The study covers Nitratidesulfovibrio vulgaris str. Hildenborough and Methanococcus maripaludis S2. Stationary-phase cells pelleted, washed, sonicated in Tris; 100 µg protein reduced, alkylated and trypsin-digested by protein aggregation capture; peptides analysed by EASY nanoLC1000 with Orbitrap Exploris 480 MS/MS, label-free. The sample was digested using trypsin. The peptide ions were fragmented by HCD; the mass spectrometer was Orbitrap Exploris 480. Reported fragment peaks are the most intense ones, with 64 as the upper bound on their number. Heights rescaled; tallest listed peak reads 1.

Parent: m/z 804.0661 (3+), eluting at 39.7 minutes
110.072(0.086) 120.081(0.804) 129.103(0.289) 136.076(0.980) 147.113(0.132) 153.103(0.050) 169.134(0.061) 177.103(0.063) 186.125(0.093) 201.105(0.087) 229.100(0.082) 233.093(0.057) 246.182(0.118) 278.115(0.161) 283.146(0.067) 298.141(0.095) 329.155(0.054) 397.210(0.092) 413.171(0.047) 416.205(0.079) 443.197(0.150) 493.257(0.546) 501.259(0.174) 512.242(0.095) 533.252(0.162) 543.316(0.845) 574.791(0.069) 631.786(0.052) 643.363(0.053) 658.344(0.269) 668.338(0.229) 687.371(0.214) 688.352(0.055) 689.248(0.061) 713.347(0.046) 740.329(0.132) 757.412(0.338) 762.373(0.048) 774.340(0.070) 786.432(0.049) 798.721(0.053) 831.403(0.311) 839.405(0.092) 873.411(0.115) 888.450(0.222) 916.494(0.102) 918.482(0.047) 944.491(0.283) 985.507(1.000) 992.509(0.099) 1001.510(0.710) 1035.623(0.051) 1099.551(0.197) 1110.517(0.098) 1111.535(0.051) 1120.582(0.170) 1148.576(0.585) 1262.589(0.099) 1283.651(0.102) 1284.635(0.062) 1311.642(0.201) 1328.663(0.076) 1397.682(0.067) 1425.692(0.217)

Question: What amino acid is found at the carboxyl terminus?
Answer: Lysine, symbol K.

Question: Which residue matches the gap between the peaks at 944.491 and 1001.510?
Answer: Here the gap is 57.019, a match for glycine (G) with its residue mass of 57.021.

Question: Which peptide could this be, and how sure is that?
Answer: DGRPLEYIGFYNPMVDPAEVK
Estimated confidence: 99%

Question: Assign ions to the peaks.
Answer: 120.081 [Imm-F], 129.103 [y1-H2O], 136.076 [Imm-Y], 147.113 [y1], 201.105 [internal PM-CO], 229.100 [internal PM], 246.182 [y2], 278.115 [internal YN], 298.141 [internal PAE], 329.155 [b3], 397.210 [internal PAEV], 413.171 [internal DPAE], 416.205 [b7^2], 443.197 [internal PMVD], 493.257 [y9^2], 501.259 [b9^2], 543.316 [y5], 574.791 [b10^2], 658.344 [y6], 668.338 [b6], 713.347 [b12^2], 757.412 [y7], 831.403 [b7], 888.450 [y8], 916.494 [a8], 944.491 [b8], 985.507 [y9], 1001.510 [b9], 1099.551 [y10], 1120.582 [a10], 1148.576 [b10], 1283.651 [a11], 1311.642 [b11], 1397.682 [a12], 1425.692 [b12]